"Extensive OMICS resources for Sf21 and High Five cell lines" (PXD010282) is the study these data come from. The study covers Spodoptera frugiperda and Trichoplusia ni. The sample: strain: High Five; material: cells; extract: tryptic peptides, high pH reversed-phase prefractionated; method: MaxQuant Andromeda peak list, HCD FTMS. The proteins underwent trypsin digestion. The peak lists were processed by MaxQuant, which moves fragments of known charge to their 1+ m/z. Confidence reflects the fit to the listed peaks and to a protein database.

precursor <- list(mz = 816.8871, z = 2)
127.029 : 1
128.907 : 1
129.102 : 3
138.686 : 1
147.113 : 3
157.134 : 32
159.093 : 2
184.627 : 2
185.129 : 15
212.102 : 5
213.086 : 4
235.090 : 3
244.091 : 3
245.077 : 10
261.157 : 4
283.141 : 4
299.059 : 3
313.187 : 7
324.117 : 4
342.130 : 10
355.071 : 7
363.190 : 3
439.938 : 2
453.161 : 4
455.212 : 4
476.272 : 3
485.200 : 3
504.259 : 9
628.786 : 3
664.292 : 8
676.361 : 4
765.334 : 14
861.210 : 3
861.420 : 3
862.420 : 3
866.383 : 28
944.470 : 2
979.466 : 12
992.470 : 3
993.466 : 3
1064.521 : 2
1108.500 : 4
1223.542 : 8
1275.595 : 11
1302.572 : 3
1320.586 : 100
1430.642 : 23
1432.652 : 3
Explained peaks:
147.113 → y1 +K
261.157 → y2 +N
504.259 → y4 +GW
664.292 → y5 +C(cam)
765.334 → y6 +T
866.383 → y7 +T
979.466 → y8 +L
1108.500 → y9 +E
1223.542 → y10 +D
1320.586 → y11 +P
185.129 → b2 +AI
313.187 → b3 +Q
129.102 → y1-H2O
1302.572 → y11-H2O
1430.642 → y12-H2O
157.134 → a2
213.086 → internal PD
245.077 → internal DE
324.117 → internal PDE-H2O
342.130 → internal PDE
455.212 → internal PDEL
159.093 → Imm-W
Rank 1: AIQPDELTTC(cam)GWNK [almost certain]
Chemical formula: C70H109N19O24S
Mass error: -1.0 ppm
Share of listed intensity explained: 78%
From protein: Ras-specific guanine nucleotide-releasing factor RalGPS2 (LOC113495587, A0A7E5VPT6)
Protein positions: 122-135
Species: Trichoplusia ni
Precursor neutral mass: 1631.760 Da